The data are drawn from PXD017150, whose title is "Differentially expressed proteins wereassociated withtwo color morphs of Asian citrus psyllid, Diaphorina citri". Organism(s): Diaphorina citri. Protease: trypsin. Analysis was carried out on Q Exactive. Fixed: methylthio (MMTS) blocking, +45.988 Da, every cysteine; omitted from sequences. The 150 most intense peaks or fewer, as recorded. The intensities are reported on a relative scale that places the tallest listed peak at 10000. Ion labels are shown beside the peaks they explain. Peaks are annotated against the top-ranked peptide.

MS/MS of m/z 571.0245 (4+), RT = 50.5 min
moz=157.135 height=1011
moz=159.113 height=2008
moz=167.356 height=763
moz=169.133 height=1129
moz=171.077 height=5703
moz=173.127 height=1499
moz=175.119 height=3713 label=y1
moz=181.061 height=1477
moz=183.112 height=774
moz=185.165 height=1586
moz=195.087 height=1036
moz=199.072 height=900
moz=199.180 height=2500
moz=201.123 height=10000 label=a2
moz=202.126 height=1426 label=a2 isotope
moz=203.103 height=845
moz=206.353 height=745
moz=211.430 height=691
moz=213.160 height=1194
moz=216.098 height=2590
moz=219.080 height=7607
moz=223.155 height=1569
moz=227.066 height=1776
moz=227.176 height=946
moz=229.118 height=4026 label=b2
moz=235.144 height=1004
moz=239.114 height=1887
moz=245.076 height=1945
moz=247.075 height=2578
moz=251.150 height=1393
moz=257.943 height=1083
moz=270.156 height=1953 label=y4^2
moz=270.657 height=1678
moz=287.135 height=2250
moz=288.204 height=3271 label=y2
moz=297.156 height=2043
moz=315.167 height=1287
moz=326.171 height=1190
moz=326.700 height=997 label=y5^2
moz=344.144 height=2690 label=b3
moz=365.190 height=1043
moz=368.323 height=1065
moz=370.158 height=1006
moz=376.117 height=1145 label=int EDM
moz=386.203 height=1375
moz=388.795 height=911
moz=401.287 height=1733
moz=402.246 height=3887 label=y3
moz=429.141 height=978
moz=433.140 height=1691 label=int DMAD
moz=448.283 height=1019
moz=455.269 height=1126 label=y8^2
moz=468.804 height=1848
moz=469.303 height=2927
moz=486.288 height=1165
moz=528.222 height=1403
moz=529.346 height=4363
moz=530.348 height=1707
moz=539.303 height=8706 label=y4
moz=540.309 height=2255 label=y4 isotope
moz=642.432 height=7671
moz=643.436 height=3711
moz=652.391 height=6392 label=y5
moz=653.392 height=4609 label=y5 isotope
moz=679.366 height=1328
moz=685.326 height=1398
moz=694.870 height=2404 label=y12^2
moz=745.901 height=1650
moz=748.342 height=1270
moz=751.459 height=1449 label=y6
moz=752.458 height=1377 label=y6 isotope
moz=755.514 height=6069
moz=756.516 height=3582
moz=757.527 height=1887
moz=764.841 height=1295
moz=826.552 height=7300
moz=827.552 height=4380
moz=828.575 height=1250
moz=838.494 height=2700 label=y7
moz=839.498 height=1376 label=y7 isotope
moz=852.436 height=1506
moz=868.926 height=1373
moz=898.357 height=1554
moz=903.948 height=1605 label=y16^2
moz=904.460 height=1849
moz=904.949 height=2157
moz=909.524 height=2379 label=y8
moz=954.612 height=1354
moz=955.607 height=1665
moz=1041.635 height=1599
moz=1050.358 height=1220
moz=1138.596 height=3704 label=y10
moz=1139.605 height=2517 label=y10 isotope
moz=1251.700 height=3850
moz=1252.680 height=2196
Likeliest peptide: VEDMADMTHLNDASVLHNLR
Conf.: 99%
Modified residues: none
Molecular formula: C94H153N29O33S2
Calculated monoisotopic mass: 2280.0627 Da
Precursor mass error: +2.7 ppm
Share of listed intensity explained: 35%
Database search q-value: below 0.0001
Source protein: Myosin heavy chain, muscle-like isoform X9 (LOC103524328, A0A3Q0JLL7)
Position in protein: 89-108
Organism: Diaphorina citri
Observed mass: 2280.069 Da
Order not shown by the fragments: V1-E2, A5-T8, H9-L10, N11-D12